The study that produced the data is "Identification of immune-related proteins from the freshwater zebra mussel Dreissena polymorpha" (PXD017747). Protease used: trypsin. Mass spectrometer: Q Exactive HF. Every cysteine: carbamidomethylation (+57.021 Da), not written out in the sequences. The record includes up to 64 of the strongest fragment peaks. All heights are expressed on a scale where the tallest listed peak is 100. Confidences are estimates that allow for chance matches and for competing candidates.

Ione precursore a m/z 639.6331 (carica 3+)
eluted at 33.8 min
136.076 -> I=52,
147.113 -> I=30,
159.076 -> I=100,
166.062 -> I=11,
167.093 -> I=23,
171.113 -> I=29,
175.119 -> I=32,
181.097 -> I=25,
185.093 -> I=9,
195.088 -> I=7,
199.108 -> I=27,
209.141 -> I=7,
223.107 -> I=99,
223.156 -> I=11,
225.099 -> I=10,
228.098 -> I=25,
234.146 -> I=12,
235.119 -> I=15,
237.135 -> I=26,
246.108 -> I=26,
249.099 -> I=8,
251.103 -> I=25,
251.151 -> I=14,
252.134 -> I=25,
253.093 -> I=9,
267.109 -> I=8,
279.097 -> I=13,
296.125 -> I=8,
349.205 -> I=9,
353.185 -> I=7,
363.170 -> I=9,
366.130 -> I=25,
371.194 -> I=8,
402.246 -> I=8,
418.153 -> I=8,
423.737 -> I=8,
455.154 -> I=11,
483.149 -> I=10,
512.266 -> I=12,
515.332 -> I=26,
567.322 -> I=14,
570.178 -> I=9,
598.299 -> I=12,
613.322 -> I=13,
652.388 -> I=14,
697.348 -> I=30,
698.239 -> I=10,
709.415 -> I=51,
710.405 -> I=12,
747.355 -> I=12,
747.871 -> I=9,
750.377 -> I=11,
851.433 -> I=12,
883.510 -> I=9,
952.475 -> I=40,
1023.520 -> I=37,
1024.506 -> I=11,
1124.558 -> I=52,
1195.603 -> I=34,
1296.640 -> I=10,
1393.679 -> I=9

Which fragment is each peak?
y_1: 147.113
y_3: 349.205
y_4: 512.266
y_5: 613.322
y_6: 750.377
y_7: 851.433
y_8: 952.475
y_9: 1023.520
y_10: 1124.558
y_11: 1195.603
y_11^2+: 598.299
y_12: 1296.640
y_13: 1393.679
y_13^2+: 697.348
b_2: 159.076
b_3: 246.108
b_3-18: 228.098
int(PT-28): 171.113
int(PT-18): 181.097
int(PT): 199.108
int(SY-28): 223.107
int(SY): 251.103
int(YD): 279.097
int(SYD): 366.130
int(PTAT): 371.194
imm Y: 136.076

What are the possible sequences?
{"SASYDPTATATTHTYTTK": "99%"}

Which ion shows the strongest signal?
The m/z 159.076 peak is b_2, meaning the first 2 residues (SA), charge 1+.

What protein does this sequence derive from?
ZP domain-containing protein (DPMN_046899, A0A9D4I2N2), residues 204 to 221.

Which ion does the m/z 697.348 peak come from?
m/z 697.348 is identified as y_13^2+, representing the last 13 residues (PTATATTHTYTTK), charge 2+.